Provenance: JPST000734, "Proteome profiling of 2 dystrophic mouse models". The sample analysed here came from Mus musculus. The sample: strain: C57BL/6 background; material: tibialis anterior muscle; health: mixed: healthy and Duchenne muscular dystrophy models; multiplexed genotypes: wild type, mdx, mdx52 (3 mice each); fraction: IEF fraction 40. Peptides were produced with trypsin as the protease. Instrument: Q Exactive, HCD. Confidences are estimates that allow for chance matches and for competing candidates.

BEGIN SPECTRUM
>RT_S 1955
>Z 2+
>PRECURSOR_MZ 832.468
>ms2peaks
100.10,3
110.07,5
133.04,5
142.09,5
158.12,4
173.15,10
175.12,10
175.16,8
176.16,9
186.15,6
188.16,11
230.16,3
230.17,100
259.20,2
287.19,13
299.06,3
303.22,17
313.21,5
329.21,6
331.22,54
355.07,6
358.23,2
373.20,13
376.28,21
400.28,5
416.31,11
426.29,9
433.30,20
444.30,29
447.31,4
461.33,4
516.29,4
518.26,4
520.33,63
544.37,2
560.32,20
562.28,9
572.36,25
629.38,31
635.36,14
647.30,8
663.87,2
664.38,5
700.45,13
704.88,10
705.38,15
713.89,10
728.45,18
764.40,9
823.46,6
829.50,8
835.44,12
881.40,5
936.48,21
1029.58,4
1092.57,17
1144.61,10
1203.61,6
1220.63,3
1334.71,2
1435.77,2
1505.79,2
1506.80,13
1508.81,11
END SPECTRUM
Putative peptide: [+229.1629]-TIQGVTAEDSGK[+229.1629] [firm]
PTMs: a TMT 6/10/11-plex tag on the N-terminus and a TMT 6/10/11-plex tag on K12
Explained intensity: 66%
Backbone bonds with an ion: 11 of 11
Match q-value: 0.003
Protein: Myomesin 2 (Myom2, Q14BI5)
Protein positions: 1404-1415
Species: Mus musculus
Observed mass: 1662.921 Da
Stretches of unproven order: none
Fragment ions:
230.17	tag ion
303.22	a1
331.22	b1
376.28	y1
416.31	a2
426.29	b2-H2O
433.30	y2
444.30	b2
520.33	y3
544.37	a3
572.36	b3
629.38	b4
635.36	y4
700.45	a5
728.45	b5
764.40	y5
823.46	parent-H2O^2
829.50	b6
835.44	y6
936.48	y7
1029.58	b8
1092.57	y9
1144.61	b9
1203.61	y10-NH3
1220.63	y10